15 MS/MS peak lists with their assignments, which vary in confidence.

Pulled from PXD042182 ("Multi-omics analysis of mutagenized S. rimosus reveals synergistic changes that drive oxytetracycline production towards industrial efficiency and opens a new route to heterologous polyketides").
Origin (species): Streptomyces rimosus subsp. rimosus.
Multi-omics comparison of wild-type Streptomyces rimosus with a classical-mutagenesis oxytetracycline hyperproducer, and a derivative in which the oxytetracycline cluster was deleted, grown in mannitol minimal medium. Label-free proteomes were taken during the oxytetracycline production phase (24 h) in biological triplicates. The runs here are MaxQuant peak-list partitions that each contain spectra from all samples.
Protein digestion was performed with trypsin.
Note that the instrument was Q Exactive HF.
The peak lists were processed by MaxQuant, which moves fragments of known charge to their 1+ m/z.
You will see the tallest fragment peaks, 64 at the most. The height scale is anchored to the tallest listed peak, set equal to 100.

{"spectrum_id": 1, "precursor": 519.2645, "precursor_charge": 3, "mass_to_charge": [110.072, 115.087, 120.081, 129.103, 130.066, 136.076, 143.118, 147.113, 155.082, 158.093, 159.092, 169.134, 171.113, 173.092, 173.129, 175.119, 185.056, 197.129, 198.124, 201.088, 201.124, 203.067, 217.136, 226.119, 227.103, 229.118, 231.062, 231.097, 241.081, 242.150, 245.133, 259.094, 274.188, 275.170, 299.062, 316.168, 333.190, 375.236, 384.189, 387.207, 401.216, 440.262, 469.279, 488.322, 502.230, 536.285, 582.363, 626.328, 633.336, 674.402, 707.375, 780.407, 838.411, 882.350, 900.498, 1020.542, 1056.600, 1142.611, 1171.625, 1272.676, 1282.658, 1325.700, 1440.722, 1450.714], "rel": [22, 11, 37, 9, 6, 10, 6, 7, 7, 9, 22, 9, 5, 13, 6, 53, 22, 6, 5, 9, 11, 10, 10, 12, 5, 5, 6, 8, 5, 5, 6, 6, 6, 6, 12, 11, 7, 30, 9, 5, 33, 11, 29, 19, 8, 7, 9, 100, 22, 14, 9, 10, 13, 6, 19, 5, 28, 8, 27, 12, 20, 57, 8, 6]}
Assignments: y(1) (175.119), y(3) (401.216), y(5) (626.328), b(2) (245.133), b(3) (316.168), b(4) (387.207), y(1)-NH3 (158.093), y(3)-NH3 (384.189), a(2) (217.136), internal AAV (242.150)
Leading candidate: LMAAVDESIPQPER
Est. probability: 90%
Mass error: +0.3 ppm
Cleavages seen: 6 of 13
From protein: Elongation factor Tu (tuf2, A0ABY3Z539)
Protein positions: 194-207
Neutral mass: 1554.772 Da

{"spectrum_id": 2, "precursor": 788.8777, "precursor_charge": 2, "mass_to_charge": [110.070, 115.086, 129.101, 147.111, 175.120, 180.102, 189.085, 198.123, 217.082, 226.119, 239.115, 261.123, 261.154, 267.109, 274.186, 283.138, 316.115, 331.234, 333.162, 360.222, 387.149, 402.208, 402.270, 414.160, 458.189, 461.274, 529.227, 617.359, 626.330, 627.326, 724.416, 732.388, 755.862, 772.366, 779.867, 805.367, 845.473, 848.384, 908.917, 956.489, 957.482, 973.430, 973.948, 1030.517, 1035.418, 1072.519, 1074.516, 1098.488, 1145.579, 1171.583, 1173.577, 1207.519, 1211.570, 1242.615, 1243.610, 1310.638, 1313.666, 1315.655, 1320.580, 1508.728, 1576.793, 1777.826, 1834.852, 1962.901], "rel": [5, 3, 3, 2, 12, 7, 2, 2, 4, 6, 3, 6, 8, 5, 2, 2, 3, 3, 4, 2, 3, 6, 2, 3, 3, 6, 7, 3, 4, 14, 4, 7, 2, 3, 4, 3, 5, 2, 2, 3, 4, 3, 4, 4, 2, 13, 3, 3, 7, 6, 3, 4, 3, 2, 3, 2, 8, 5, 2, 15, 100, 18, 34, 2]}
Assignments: y(1) (175.120), y(9) (1098.488), y(10) (1211.570), y(11) (1310.638), b(2) (267.109), a(2) (239.115), precursor-H2O++ (779.867), immonium H (110.070)
Leading candidate: HEVIGDLADHEWR
Est. probability: 90%
Mass error: -1.4 ppm
Cleavages seen: 4 of 12
From protein: ABC transporter ATP-binding protein (SRIMR7_24375, A0ABY3Z4V0)
Protein positions: 87-99
Neutral mass: 1575.741 Da

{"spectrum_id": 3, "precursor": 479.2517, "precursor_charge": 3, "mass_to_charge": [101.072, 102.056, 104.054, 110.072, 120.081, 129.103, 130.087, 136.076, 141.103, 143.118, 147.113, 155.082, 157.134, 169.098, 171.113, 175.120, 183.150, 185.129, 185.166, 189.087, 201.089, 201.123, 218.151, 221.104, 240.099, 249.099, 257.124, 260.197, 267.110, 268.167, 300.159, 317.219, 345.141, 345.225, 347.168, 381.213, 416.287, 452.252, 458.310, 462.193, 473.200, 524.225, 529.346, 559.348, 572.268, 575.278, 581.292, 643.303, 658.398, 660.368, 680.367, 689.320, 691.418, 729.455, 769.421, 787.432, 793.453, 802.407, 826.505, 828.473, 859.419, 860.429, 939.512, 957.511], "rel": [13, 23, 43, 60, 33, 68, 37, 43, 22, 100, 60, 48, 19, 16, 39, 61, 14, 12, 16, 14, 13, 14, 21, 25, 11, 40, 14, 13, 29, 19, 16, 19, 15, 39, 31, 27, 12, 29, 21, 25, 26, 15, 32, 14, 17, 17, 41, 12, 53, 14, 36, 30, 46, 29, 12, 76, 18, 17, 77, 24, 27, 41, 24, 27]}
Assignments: y(1) (147.113), y(2) (218.151), y(3) (381.213), y(4) (452.252), y(5) (581.292), y(6) (680.367), y(7) (793.453), b(3) (345.141), b(4) (473.200), b(5) (572.268), b(6) (643.303), y(1)-H2O (129.103), y(1)-NH3 (130.087), y(2)-NH3 (201.123), a(2) (189.087), immonium Q (101.072), immonium E (102.056), immonium Y (136.076)
Leading candidate: SEQQVALVEAYAK
Est. probability: 99%
Mass error: -1.5 ppm
Cleavages seen: 10 of 12
From protein: Aconitate hydratase (acnA, A0ABY3YWV9)
Protein positions: 324-336
Neutral mass: 1434.733 Da

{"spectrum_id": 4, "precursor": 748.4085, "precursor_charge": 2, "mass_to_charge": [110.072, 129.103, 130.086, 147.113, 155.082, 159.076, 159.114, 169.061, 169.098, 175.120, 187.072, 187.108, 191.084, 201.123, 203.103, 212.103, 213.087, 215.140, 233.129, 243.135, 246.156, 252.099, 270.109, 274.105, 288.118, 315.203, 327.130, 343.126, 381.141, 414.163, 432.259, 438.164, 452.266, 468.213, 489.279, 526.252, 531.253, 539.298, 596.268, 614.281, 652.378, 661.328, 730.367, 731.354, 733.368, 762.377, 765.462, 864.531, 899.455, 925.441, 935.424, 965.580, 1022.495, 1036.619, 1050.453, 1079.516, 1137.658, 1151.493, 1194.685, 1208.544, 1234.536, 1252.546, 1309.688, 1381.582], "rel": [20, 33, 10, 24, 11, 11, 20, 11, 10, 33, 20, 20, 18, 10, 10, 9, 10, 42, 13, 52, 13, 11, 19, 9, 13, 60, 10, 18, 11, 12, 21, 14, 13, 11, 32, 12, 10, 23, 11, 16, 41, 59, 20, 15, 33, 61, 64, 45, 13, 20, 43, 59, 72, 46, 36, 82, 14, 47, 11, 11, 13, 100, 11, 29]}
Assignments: y(1) (147.113), y(3) (315.203), y(4) (452.266), y(5) (539.298), y(6) (652.378), y(7) (765.462), y(8) (864.531), y(9) (965.580), y(10) (1036.619), y(11) (1137.658), y(12) (1194.685), b(2) (187.108), b(8) (731.354), y(1)-H2O (129.103), y(1)-NH3 (130.086), y(2)-NH3 (201.123), b(2)-H2O (169.098), b(7)-H2O (614.281), a(2) (159.114), internal DGT (274.105), immonium H (110.072)
Leading candidate: VSDGTATVILSHPAK
Est. probability: 99%
Mass error: -1.2 ppm
Cleavages seen: 12 of 14
From protein: 2,3-dehydroadipyl-CoA hydratase (paaF2, A0ABY3YV49)
Protein positions: 43-57
Neutral mass: 1494.802 Da

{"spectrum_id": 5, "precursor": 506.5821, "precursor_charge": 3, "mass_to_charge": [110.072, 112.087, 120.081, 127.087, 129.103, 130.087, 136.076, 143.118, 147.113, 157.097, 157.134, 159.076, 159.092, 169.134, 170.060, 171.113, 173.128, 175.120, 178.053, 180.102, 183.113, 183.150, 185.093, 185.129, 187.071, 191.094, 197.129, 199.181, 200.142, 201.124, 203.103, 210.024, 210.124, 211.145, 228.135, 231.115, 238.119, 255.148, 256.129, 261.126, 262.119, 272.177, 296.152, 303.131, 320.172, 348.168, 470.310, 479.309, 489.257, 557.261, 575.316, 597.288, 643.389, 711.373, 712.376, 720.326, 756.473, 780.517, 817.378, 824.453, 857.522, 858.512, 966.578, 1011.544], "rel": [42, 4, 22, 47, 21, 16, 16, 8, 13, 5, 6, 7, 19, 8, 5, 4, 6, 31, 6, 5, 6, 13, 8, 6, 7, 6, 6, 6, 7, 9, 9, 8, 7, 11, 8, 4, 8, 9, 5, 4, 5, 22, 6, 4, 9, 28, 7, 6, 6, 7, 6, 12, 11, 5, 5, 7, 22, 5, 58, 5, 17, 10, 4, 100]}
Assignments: y(1) (175.120), y(4) (557.261), y(5) (720.326), y(6) (817.378), a(2) (272.177), internal SSQ (303.131), immonium H (110.072), immonium R-NH3 (112.087), immonium Y (136.076), immonium W (159.092)
Leading candidate: WISSQVPYNMHR
Est. probability: 90%
Mass error: -0.0 ppm
Cleavages seen: 4 of 11
From protein: NlpC/P60 domain-containing protein (SRIMR7_26005, A0ABY3Z630)
Protein positions: 133-144
Neutral mass: 1516.724 Da

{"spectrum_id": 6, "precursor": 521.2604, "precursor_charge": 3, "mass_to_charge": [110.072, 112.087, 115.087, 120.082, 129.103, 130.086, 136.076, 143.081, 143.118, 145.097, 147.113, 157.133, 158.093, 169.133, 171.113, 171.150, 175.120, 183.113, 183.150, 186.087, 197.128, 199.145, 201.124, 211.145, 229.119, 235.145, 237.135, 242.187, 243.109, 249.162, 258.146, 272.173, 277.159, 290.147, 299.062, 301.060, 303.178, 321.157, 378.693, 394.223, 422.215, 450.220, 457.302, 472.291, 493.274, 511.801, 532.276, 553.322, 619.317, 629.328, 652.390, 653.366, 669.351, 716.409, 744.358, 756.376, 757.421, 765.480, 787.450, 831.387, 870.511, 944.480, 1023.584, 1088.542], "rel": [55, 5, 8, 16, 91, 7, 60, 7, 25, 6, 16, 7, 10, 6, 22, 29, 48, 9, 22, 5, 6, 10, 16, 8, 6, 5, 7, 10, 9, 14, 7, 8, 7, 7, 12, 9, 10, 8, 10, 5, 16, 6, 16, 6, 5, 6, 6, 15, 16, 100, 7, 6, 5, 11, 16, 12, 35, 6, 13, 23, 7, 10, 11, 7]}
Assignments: y(1) (175.120), y(7) (619.317), y(8) (756.376), y(8)++ (378.693), b(2) (229.119), y(1)-NH3 (158.093), a(2) (201.124), internal GAG (186.087), immonium H (110.072), immonium R-NH3 (112.087), immonium Y (136.076)
Leading candidate: EVVDTYVHGAGTASR
Est. probability: 90%
Mass error: +3.9 ppm
Cleavages seen: 4 of 14
From protein: NADH-quinone oxidoreductase subunit L (nuoL2, A0ABY3Z4F7)
Protein positions: 622-636
Neutral mass: 1560.759 Da

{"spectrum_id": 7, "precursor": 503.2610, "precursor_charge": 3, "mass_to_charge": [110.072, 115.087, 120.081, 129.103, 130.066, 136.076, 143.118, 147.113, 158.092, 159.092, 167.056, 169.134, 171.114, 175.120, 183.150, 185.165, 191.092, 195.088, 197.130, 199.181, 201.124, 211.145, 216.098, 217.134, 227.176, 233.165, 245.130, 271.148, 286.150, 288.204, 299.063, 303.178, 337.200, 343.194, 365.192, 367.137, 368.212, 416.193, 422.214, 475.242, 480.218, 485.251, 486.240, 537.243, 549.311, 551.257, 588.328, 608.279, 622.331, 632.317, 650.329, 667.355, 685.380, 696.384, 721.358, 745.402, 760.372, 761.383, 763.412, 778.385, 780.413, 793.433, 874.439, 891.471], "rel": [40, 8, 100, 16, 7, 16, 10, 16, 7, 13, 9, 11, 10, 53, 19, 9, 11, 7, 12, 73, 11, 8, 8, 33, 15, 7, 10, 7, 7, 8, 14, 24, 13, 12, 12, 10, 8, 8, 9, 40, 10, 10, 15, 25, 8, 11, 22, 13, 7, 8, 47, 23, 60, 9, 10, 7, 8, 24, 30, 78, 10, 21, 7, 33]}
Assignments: y(1) (175.120), y(3) (475.242), y(4) (588.328), y(5) (685.380), y(5)++ (343.194), y(1)-NH3 (158.092), b(4)-H2O (416.193), immonium F (120.081), immonium W (159.092)
Leading candidate: FANTLFEPLWNR
Est. probability: 90%
Mass error: -0.5 ppm
Cleavages seen: 4 of 11
From protein: Glucose-6-phosphate 1-dehydrogenase (zwf, A0ABY3ZA83)
Protein positions: 214-225
Neutral mass: 1506.761 Da

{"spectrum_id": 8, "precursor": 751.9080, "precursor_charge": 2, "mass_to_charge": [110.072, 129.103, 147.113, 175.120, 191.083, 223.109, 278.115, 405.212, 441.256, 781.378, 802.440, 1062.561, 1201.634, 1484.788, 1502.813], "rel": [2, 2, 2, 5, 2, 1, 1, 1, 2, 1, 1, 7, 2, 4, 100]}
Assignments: y(1) (175.120), y(8) (802.440), y(10) (1062.561), b(4) (441.256), y(11)-NH3 (1201.634), a(2) (129.103), precursor (1502.813)
Leading candidate: VGQRPYPSVSSAVR
Est. probability: 60%
Neutral mass: 1501.801 Da

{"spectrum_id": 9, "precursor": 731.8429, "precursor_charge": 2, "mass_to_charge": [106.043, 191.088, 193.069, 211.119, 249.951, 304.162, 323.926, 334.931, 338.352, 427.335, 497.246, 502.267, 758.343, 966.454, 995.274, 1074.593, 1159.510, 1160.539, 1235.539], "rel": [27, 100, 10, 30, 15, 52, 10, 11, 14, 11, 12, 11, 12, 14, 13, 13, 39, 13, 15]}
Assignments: y(2) (304.162), y(7) (758.343), y(12) (1235.539), b(5) (497.246), b(2)-NH3 (211.119)
Leading candidate: ARPGDAHGGQPDER
Est. probability: 90%
Mass error: +0.2 ppm
Cleavages seen: 4 of 13
From protein: Lipopolysaccharide core heptosyltransferase RfaQ (rfaQ, A0ABY3YWF6)
Protein positions: 301-314
Neutral mass: 1461.671 Da

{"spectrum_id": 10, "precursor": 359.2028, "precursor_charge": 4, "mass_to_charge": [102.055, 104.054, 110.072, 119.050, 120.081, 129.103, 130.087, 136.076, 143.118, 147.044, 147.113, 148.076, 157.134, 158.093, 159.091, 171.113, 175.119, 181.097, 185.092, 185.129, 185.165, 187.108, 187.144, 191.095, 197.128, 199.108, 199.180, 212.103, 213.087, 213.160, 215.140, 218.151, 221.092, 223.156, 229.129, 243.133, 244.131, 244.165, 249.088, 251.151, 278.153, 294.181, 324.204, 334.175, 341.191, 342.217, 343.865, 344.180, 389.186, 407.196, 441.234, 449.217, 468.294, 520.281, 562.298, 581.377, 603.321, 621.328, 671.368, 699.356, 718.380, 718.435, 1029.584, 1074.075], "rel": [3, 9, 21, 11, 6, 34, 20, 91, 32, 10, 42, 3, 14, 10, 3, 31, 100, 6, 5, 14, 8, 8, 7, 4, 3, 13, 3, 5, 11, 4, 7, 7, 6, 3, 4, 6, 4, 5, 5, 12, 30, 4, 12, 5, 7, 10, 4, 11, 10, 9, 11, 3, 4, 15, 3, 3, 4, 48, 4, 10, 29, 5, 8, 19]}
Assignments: y(1) (147.113), y(2) (218.151), y(4) (468.294), y(5) (581.377), y(6) (718.435), y(9) (1029.584), y(9)+++ (343.865), b(2) (221.092), b(3) (334.175), y(1)-H2O (129.103), y(1)-NH3 (130.087), internal PDVH (449.217), internal PDVHL (562.298), internal PDVHLH (699.356), immonium H (110.072), immonium Y (136.076)
Leading candidate: YGLAPDVHLHIAK
Est. probability: 99%
Mass error: -0.4 ppm
Cleavages seen: 8 of 12
From protein: 4-diphosphocytidyl-2-C-methyl-D-erythritol kinase (ispE, A0ABY3Z673)
Protein positions: 84-96
Neutral mass: 1432.782 Da

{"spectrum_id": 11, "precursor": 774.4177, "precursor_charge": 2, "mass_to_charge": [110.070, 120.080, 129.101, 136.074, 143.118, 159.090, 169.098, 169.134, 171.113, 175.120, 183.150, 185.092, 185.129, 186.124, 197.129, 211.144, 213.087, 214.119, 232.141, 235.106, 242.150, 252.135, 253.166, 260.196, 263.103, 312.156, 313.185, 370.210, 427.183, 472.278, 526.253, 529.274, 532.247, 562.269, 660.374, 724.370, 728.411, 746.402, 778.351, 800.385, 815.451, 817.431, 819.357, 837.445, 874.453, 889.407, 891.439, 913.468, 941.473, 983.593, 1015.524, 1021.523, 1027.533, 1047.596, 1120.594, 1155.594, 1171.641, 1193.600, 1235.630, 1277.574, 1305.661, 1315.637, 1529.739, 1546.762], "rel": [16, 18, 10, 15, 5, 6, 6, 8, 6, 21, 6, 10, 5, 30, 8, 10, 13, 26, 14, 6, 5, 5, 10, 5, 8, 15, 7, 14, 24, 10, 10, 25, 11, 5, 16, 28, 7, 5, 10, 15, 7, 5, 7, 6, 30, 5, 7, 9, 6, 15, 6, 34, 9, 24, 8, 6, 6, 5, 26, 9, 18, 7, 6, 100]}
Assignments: y(6) (724.370), y(7) (837.445), y(9) (1047.596), y(11) (1235.630), b(2) (214.119), b(3) (313.185), b(4) (370.210), y(1)-H2O (129.101), y(6)-CH4SO (660.374), y(9)-CH4SO (983.593), a(2) (186.124), immonium Y (136.074)
Leading candidate: NVVGMPLLPVYM(ox)AK
Est. probability: 90%
Mass error: -2.8 ppm
Cleavages seen: 6 of 13
From protein: Cytochrome bc1 complex cytochrome b subunit (petB2, A0ABY3ZA91)
Protein positions: 255-268
Neutral mass: 1546.821 Da

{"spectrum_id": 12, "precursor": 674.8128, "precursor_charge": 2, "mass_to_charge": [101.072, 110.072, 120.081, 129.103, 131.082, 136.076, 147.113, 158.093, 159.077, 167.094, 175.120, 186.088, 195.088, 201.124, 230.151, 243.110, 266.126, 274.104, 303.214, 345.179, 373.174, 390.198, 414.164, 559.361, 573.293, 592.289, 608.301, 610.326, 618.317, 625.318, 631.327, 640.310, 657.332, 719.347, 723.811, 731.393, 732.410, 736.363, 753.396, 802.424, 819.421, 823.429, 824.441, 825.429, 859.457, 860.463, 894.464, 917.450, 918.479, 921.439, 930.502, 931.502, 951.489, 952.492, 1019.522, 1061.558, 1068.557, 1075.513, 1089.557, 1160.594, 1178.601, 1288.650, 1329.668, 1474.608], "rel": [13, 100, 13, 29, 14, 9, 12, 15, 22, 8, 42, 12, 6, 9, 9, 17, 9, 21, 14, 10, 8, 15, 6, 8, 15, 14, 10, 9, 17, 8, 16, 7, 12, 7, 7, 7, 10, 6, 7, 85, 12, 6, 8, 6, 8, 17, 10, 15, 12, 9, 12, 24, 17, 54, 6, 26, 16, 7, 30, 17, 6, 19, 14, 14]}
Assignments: y(1) (175.120), y(5) (592.289), y(7) (802.424), y(8) (917.450), y(10) (1075.513), b(2) (159.077), b(3) (274.104), y(1)-NH3 (158.093), b(5)-H2O (414.164), a(2) (131.082), immonium Q (101.072)
Leading candidate: SADSADPIGQMTR
Est. probability: 99%
Mass error: +1.6 ppm
Cleavages seen: 6 of 12
From protein: Iron(3+)-hydroxamate-binding protein FhuD (fhuD, A0ABY3YWP0)
Protein positions: 144-156
Neutral mass: 1347.611 Da

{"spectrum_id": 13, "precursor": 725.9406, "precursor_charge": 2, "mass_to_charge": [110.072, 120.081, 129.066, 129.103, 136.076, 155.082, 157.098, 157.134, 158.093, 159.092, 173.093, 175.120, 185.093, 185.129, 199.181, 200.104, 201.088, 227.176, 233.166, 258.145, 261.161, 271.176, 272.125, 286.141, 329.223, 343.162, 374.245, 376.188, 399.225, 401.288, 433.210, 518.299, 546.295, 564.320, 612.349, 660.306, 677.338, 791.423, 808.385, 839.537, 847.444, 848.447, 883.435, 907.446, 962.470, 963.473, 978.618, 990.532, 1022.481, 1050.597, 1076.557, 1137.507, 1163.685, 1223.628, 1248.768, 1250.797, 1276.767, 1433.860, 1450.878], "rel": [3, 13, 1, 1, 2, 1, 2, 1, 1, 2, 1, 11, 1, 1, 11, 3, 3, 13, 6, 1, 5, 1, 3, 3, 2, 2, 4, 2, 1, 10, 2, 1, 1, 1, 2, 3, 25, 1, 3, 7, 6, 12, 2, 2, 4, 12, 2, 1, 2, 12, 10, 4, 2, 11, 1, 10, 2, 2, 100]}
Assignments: y(1) (175.120), y(3) (401.288), y(7) (839.537), y(11) (1250.797), b(2) (201.088), b(3) (272.125), b(4) (343.162), b(6) (612.349), b(10) (1050.597), b(11) (1163.685), b(12) (1276.767), y(1)-NH3 (158.093), y(2)-NH3 (271.176), y(8)-NH3 (978.618), a(2) (173.093), a(12) (1248.768), precursor (1450.878)
Leading candidate: AEAALRPLLDLLR
Est. probability: 99%
Mass error: -0.1 ppm
Cleavages seen: 7 of 12
From protein: Glycerophosphoryl diester phosphodiesterase (ugpQ1, A0ABY3YT20)
Protein positions: 124-136
Neutral mass: 1449.867 Da

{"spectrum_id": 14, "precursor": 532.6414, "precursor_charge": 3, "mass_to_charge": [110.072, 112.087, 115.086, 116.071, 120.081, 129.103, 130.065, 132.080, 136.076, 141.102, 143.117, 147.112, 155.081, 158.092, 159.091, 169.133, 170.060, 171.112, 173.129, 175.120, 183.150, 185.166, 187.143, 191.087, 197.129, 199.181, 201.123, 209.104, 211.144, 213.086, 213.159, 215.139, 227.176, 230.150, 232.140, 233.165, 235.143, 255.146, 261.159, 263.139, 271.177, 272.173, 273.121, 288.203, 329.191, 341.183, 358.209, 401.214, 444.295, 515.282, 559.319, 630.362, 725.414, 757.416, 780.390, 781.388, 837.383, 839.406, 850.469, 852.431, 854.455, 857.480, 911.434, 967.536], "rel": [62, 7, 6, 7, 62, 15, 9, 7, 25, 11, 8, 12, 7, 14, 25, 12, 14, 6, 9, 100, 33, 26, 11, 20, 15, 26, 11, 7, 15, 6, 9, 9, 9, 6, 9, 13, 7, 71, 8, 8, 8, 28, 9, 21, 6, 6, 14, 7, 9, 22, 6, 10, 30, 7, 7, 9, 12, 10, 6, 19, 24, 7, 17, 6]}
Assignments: y(1) (175.120), y(4) (444.295), y(5) (559.319), y(6) (630.362), y(1)-NH3 (158.092), b(9)-NH3 (850.469), a(2) (141.102), immonium R-NH3 (112.087)
Leading candidate: APGLLVQSTVADGLVR
Est. probability: 90%
Mass error: -1.2 ppm
Cleavages seen: 4 of 15
From protein: DUF2264 domain-containing protein (SRIMR7_22635, A0ABY3Z3V7)
Protein positions: 398-413
Neutral mass: 1594.902 Da

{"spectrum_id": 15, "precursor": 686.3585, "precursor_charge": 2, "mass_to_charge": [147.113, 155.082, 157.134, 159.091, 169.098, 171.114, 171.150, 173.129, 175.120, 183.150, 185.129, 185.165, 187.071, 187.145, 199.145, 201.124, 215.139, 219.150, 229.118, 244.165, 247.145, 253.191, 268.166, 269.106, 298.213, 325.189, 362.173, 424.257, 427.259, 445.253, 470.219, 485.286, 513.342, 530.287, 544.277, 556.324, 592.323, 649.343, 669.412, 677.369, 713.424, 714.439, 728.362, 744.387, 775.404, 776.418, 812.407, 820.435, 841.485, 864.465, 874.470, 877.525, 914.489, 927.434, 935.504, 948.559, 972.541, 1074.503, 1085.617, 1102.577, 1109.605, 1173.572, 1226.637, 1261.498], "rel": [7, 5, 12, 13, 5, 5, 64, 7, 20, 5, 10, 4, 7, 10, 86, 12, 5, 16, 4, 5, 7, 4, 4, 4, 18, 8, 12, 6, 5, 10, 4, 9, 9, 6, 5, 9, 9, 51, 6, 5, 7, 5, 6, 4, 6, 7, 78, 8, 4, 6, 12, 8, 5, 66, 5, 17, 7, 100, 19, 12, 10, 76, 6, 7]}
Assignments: y(1) (175.120), y(4) (445.253), y(5) (592.323), y(6) (649.343), y(7) (812.407), y(8) (927.434), y(9) (1074.503), y(10) (1173.572), b(2) (199.145), b(3) (298.213), a(2) (171.150), internal VF-CO (219.150), internal VF (247.145), internal VFD (362.173)
Leading candidate: VVVFDYGFGNVR
Est. probability: 99%
Mass error: +3.0 ppm
Cleavages seen: 8 of 11
From protein: Imidazole glycerol phosphate synthase subunit HisH (hisH, A0ABY3ZDN6)
Protein positions: 9-20
Neutral mass: 1370.702 Da